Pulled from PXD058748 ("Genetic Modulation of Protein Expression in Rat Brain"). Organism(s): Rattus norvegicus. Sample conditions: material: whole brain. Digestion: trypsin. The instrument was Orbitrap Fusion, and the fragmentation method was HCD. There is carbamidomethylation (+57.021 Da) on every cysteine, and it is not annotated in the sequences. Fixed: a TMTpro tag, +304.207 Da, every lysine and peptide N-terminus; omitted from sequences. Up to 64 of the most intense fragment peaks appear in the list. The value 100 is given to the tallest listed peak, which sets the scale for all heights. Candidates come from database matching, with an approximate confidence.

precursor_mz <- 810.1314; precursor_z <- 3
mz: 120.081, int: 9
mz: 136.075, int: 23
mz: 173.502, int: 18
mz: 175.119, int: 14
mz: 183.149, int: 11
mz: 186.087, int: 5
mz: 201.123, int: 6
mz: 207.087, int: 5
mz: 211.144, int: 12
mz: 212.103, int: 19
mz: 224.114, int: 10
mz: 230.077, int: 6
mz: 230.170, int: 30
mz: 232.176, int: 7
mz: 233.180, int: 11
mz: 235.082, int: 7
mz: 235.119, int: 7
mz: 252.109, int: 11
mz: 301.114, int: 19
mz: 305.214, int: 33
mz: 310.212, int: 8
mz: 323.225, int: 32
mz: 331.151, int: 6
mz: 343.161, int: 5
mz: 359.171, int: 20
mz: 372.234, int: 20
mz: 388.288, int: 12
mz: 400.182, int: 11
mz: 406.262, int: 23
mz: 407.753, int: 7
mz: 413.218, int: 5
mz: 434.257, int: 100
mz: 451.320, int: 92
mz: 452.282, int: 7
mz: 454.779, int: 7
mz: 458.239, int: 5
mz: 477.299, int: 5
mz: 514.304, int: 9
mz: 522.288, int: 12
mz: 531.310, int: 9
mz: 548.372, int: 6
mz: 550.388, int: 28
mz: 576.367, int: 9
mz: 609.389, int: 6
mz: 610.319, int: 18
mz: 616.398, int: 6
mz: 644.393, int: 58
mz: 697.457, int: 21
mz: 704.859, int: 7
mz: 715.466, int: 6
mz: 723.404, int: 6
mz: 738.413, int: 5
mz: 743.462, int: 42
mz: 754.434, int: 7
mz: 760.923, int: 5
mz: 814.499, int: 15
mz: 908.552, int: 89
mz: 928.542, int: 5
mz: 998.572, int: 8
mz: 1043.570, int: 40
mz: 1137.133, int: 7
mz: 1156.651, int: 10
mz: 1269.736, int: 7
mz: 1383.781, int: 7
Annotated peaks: 434.257: b(1); 451.320: y(1); 908.552: y(5); 644.393: b(3); 743.462: b(4); 1043.570: b(7); 305.214: whole tag; 550.388: y(2); 406.262: a(1); 697.457: y(3); 359.171: internal PNF; 212.103: internal PN; 301.114: internal AND; 610.319: internal PLVAND; 814.499: b(5); 211.144: internal PL; 183.149: internal PL-CO; 400.182: internal VAND; 252.109: internal NH; 1156.651: b(8); 224.114: internal NH-CO; 531.310: b(2); 120.081: F immonium; 310.212: internal PLV; 1383.781: b(10); 454.779: y(5)++; 235.119: internal HP; 1269.736: b(9); 616.398: a(3); 715.466: a(4); 230.077: internal ND; 186.087: internal AN; 760.923: b(11)++; 928.542: b(6); 343.161: internal NDI; 458.239: internal PNFV
Ranked matches:
* EPLVANDILNHPNFVK	near certain, 99%
Elemental formula: C99[13C]14H180N24[15N]4O30; Theoretical neutral mass: 2427.3771 Da; Precursor mass error: -2.0 ppm; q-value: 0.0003; Protein match: VWFA and cache domain-containing protein 1 (Cachd1, A0A8I6A388); Protein positions: 885-900; Organism: Rattus norvegicus; Precursor neutral mass: 2427.372 Da; Stretches of unproven order: P12-N13